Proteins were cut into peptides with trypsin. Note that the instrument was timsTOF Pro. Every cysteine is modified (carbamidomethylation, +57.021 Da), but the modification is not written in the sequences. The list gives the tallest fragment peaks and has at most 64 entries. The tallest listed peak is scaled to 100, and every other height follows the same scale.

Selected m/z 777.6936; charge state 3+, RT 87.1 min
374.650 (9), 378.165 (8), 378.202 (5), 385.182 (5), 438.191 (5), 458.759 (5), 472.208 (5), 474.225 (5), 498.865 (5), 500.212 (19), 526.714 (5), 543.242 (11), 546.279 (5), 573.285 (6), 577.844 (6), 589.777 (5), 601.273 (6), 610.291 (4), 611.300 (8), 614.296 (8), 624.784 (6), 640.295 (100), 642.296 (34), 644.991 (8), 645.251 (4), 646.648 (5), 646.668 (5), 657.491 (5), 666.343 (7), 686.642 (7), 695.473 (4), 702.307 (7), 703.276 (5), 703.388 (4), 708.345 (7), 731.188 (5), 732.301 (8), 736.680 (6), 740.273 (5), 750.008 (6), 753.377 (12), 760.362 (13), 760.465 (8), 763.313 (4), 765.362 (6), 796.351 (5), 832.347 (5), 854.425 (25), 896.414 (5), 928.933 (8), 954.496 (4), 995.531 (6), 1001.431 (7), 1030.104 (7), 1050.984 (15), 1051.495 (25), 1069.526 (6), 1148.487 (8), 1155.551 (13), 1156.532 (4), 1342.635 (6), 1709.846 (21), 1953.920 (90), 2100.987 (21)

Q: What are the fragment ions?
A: 472.208 -> y3 +CHR; 543.242 -> y4 +A; 640.295 -> y5 +P; 753.377 -> y6 +L; 854.425 -> y7 +T; 1155.551 -> y10 +SDV; 928.933 -> y15++; 1953.920 -> y16 +P; 2100.987 -> y17 +F; 378.165 -> b3 +TEF; 1051.495 -> y9-NH3; 500.212 -> internal-PESW

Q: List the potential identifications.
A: {"TEFPESWLWSDVTLPACHR": 0.99}

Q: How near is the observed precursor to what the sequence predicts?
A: Theoretical m/z = 777.7003, thus error = -8.6 ppm.

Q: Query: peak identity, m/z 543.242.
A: The ion y4 gives the peak at m/z 543.242; it corresponds to the last 4 residues (ACHR), charge 1+.

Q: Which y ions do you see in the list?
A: y3, y4, y5, y6, y7, y10, y15, y16 and y17.

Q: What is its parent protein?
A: Complement C3-like (LOC116064053, A0A8D0AA77, Sander lucioperca), residues 752 to 770.